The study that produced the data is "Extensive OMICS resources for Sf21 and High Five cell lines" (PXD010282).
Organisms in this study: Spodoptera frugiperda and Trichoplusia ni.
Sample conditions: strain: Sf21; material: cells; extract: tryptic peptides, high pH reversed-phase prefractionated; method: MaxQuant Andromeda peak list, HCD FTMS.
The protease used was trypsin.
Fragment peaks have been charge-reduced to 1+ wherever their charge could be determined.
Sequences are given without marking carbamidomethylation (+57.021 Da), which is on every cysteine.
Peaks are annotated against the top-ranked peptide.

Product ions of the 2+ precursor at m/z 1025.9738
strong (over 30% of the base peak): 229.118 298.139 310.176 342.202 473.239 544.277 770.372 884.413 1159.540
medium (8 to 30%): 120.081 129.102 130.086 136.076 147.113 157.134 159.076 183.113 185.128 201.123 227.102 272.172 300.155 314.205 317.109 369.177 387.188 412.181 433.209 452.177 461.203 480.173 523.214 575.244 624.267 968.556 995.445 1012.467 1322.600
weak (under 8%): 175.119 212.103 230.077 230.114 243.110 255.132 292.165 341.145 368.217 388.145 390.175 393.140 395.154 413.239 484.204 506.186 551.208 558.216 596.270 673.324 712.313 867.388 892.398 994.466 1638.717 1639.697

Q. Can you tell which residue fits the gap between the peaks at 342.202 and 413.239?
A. A difference of 71.037 is observed; it matches alanine (A), residue mass 71.037.

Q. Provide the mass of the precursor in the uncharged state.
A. With 1.00728 as the proton mass, (m/z − 1.00728) × 2 = 2049.933 Da.

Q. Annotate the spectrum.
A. {"147.113": "y1", "310.176": "y2", "473.239": "y3", "544.277": "y4", "673.324": "y5", "770.372": "y6", "884.413": "y7", "1012.467": "y8", "1159.540": "y9", "1322.600": "y10", "1638.717": "y13", "229.118": "b2", "342.202": "b3", "413.239": "b4", "892.398": "b8", "129.102": "y1-H2O", "130.086": "y1-NH3", "292.165": "y2-H2O", "867.388": "y7-NH3", "994.466": "y8-H2O", "995.445": "y8-NH3", "712.313": "b7-NH3", "201.123": "a2", "314.205": "a3", "157.134": "internal LA-CO", "159.076": "internal AS", "185.128": "internal LA", "212.103": "internal NP", "227.102": "internal PE", "230.077": "internal DN", "243.110": "internal QN", "298.139": "internal PEA", "300.155": "internal DLA", "317.109": "internal SDN", "341.145": "internal NPE", "387.188": "internal DLAS", "388.145": "internal ASDN", "390.175": "internal FQN", "393.140": "internal DNY", "412.181": "internal NPEA", "461.203": "internal PEAY", "480.173": "internal SDNY", "624.267": "internal PEAYY", "120.081": "Imm-F", "136.076": "Imm-Y"}

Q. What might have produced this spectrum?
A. LDLASDNYFQNPEAYYK
Estimated confidence: near certain

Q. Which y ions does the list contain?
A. y1, y2, y3, y4, y5, y6, y7, y8, y9, y10 and y13.